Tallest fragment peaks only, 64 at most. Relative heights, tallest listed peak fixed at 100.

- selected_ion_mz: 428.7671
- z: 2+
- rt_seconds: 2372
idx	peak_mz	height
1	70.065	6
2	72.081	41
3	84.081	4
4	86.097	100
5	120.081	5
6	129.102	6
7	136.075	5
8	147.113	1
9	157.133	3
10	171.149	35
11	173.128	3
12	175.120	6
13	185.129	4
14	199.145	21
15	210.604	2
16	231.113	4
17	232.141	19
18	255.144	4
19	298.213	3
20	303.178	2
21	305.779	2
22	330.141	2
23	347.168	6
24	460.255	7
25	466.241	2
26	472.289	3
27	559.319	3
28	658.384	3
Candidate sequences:
1. VVVVLN[+0.9840]GR	99%
Mods: deamidation on N6
Calculated mass: 855.5178 Da
Mass error: +2.2 ppm
Share of listed intensity explained: 82%
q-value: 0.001
Neutral mass: 855.520 Da
Fragment matches: {"imm V": 72.081, "imm L/I": 86.097, "a2": 171.149, "y1": 175.120, "b2": 199.145, "y2": 232.141, "b3": 298.213, "y3-NH3": 330.141, "y3": 347.168, "y4": 460.255, "y5": 559.319, "y6": 658.384}

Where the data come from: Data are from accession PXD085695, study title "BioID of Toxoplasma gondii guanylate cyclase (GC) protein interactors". organism=Toxoplasma gondii RH. The study looks for proteins that interact with the Toxoplasma gondii guanylate cyclase (GC) complex using BioID proximity labeling. Tachyzoites expressing endogenously tagged GC-BirA-3HA and parental untagged tachyzoites were labeled with biotin, and biotinylated proteins were captured on streptavidin beads and identified by LC-MS/MS, with two biological replicates per line. The sample: strain: RH; material: tachyzoites (purified from human foreskin fibroblasts); treatment: biotin 160 µM; time: 18 h; medium: D10 medium on human foreskin fibroblasts; extract: streptavidin pull-down of biotinylated proteins, on-bead trypsin digest. The enzyme used for digestion was trypsin. Note that the instrument was Q Exactive.